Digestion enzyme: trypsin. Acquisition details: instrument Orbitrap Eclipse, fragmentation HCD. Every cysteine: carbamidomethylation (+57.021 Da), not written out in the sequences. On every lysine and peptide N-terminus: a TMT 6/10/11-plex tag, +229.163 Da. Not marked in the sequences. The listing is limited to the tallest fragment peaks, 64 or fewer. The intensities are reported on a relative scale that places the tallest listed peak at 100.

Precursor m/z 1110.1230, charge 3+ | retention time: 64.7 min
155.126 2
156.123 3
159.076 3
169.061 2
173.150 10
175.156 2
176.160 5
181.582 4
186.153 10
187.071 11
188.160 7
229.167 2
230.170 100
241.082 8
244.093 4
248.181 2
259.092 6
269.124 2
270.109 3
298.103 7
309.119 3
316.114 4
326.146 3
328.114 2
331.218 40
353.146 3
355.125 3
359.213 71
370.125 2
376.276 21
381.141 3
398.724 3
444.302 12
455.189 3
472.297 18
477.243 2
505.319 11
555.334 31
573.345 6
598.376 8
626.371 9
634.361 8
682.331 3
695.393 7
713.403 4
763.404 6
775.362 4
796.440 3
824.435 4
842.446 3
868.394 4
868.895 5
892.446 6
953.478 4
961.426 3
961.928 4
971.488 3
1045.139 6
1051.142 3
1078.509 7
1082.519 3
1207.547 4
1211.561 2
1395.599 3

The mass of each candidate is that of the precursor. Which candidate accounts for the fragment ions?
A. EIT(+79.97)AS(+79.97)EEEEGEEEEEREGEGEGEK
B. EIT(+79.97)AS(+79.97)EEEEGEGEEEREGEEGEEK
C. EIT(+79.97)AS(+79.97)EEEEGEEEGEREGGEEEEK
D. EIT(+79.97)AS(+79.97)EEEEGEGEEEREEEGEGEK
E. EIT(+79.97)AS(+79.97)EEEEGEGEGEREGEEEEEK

EIT(+79.97)AS(+79.97)EEEEGEGEGEREGEEEEEK, labeled E. Count the b and y ions that match: 6 for A, 8 for B, 9 for C, 7 for D and 13 for E.

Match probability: 0.99
Identified fragments:
ion	m/z
int(EG-CO)	159.076
int(EG-H2O)	169.061
int(EG)	187.071
intact tag	230.170
int(EE-H2O)	241.082
int(GEG)	244.093
int(EE)	259.092
int(EEG-H2O)	298.103
int(EEG)	316.114
a1	331.218
b1	359.213
y1	376.276
a2	444.302
b2	472.297
y2	505.319
b3-H3PO4	555.334
b4-H3PO4	626.371
y3	634.361
y9^2+	682.331
y4	763.404
y11^2+	775.362
y13^2+	868.394
y13^2+ M+1	868.895
y5	892.446
y15^2+	961.426
y15^2+ M+1	961.928
y7	1078.509
y8	1207.547